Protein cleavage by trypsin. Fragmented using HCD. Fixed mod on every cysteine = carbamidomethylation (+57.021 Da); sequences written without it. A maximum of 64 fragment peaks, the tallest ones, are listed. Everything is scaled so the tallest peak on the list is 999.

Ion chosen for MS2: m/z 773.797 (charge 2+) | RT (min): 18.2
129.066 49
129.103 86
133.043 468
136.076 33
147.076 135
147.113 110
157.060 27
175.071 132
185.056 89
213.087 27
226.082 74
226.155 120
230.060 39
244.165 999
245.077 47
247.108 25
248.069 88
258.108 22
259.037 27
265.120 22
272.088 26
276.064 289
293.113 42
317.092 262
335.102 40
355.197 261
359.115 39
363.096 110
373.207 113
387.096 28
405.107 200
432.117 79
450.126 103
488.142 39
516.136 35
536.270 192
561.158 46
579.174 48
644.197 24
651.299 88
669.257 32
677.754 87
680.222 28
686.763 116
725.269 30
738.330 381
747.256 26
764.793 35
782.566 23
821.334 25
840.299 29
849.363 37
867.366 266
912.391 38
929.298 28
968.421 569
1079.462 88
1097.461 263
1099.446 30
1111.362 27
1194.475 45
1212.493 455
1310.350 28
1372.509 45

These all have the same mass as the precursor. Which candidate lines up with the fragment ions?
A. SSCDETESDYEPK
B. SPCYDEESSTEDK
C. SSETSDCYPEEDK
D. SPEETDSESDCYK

A. Tally of matched b and y ions: 17 for A, 1 for B, 4 for C and 1 for D.

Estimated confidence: high
Peak labels:
147.11 y1+
244.17 y2+
373.21 y3+
536.27 y4+
651.30 y5+
738.33 y6+
867.37 y7+
968.42 y8+
1097.46 y9+
1212.49 y10+
1372.51 y11+
686.76 y11++
175.07 b2+
335.10 b3+
450.13 b4+
579.17 b5+
680.22 b6+
129.10 y1-H2O+
226.16 y2-H2O+
355.20 y3-H2O+
849.36 y7-H2O+
1079.46 y9-H2O+
1194.48 y10-H2O+
677.75 y11-H2O++
157.06 b2-H2O+
317.09 b3-H2O+
432.12 b4-H2O+
561.16 b5-H2O+
147.08 a2+
764.79 precursor-H2O++
230.06 int. SC-H2O
245.08 int. DE
248.07 int. SC
265.12 int. YE-CO
276.06 int. CD
293.11 int. YE
363.10 int. SCD
387.10 int. CDE-H2O
405.11 int. CDE
133.04 imm(C(cam))
136.08 imm(Y)